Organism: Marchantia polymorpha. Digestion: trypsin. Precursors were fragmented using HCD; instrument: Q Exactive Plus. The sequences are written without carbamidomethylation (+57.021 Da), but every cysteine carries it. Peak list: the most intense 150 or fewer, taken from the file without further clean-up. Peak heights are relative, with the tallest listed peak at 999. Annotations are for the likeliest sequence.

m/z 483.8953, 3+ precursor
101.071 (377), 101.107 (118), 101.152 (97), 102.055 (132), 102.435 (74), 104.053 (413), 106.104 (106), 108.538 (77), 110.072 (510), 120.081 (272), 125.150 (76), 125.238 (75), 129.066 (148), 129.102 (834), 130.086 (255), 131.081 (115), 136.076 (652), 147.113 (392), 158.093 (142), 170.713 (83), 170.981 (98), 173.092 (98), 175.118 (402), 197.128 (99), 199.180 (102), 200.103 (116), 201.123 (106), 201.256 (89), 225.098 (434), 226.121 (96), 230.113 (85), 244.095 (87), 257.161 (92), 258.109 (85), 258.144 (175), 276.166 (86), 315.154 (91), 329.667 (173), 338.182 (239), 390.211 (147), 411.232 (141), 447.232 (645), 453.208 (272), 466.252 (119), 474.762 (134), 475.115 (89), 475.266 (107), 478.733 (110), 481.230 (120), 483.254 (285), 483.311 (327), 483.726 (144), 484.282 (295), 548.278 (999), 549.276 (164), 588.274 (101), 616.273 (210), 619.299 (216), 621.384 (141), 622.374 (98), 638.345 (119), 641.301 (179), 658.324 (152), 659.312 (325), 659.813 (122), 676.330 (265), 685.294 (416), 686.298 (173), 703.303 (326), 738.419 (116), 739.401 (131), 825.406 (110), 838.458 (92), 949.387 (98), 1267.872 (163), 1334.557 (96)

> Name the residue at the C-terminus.
Arginine (R)

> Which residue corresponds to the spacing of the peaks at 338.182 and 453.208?
The residue matching the gap of 115.026 is aspartate (D), residue mass 115.027.

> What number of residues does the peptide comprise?
It has 13 residues.

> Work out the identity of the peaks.
immonium Q 101.071
immonium H 110.072
immonium Y 136.076
y1-NH3 158.093
y1 175.118
internal AQ 200.103
b2 225.098
internal QT 230.113
y2 276.166
y6-H2O^2 329.667
b3 338.182
y3 390.211
y4 447.232
b4 453.208
y5 548.278
a5 588.274
b5 616.273
y6-H2O 658.324
y6-NH3 659.312
y6 676.330
b6-H2O 685.294
b6-H2O isotope 686.298
b6 703.303

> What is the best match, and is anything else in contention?
SHLDYSAQTGNTR (99%)